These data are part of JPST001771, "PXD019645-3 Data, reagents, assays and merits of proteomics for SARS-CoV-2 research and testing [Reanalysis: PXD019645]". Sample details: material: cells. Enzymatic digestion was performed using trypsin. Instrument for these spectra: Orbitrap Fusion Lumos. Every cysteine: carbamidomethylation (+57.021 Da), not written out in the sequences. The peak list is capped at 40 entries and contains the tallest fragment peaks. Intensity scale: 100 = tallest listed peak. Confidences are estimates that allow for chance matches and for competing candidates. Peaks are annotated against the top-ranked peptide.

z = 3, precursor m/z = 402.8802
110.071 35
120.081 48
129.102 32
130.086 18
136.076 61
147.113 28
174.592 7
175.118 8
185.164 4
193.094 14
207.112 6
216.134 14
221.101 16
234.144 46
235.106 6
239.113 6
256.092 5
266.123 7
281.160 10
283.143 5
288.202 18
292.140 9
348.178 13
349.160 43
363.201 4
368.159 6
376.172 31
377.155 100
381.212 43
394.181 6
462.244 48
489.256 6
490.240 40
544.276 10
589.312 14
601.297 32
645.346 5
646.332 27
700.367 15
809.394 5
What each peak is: 110.07 -> Imm-H, 120.08 -> Imm-F, 129.10 -> y1-H2O+, 130.09 -> y1-NH3+, 136.08 -> Imm-Y, 147.11 -> y1+, 207.11 -> internal FS-CO, 216.13 -> y2-H2O+, 234.14 -> y2+, 235.11 -> internal FS, 239.11 -> b3-H2O+, 266.12 -> internal GAH, 363.20 -> y3-H2O+, 368.16 -> internal GYF, 376.17 -> b4-H2O+, 377.16 -> b4-NH3+, 381.21 -> y3+, 394.18 -> b4+, 489.26 -> b5-H2O+, 490.24 -> b5-NH3+, 544.28 -> y4+, 589.31 -> b6-NH3+, 601.30 -> y5+, 645.35 -> b7-H2O+, 646.33 -> b7-NH3+, 700.37 -> y6+, 809.39 -> b8-NH3+
Leading candidate: QGAHIVGYFSK
Probability correct: 99%
PTMs: none | Elemental formula: C56H83N15O15 | Monoisotopic mass: 1205.6193 Da | Explained intensity: 76% | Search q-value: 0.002 | Order not fixed by the main ion series: Q1-H4